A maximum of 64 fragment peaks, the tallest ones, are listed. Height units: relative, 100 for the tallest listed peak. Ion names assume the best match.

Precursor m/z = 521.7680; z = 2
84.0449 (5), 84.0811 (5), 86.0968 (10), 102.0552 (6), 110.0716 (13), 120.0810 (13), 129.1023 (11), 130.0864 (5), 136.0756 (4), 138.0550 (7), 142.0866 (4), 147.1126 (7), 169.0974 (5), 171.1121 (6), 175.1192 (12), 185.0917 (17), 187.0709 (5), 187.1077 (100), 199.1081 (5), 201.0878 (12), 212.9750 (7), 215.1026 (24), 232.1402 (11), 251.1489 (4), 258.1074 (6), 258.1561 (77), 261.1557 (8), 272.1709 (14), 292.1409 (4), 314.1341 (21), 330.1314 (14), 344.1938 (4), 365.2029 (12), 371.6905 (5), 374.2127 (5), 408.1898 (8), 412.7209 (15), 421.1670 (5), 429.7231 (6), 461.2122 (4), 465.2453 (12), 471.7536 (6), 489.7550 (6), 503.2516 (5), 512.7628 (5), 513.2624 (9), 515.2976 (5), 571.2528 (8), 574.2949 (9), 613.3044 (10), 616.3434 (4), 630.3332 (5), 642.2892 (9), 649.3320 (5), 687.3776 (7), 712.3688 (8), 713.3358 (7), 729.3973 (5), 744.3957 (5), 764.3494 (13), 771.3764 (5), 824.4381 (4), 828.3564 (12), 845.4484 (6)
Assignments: y1 +R (175.1192), y2 +P (272.1709), y4 +SR (515.2976), y4(2+) (258.1561), y5 +D (630.3332), y6 +V (729.3973), y6(2+) (365.2029), y7(2+) +E (429.7231), y8(2+) +A (465.2453), b2 +(ac)-AA (185.0917), b3 +E (314.1341), y5-NH3 (613.3044), y6-NH3 (712.3688), precursor-H2O(2+) (512.7628), Imm-E-H2O (84.0449), Imm-E (102.0552)
Peptide: (ac)-AAEVDSRPR (near certain, 99%)
Modifications: acetylation on the N-terminus; Formula: C42H71N15O16; Calculated monoisotopic mass: 1041.5203 Da; Explained intensity: 33%; Bonds covered: 7 of 8; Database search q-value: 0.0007; Residues the ladder does not order: S6-R7
Probably co-isolated: DVDAAYM(ox)NK, 2+, precursor 521.73. Ions: y1 (147.1126), b2 (215.1026), y2 (261.1557), b3 (330.1314), y3 (408.1898), y4 (571.2528), y5 (642.2892), y7 (828.3564)

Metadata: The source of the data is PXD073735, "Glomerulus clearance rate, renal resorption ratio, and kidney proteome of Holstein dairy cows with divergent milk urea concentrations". Taxonomy: Bos taurus. Sample conditions: strain: German Holstein; material: kidney cortex and medulla; medium: total mixed ration, 15% crude protein. Digestion enzyme: trypsin. Spectra were acquired on Q Exactive HF.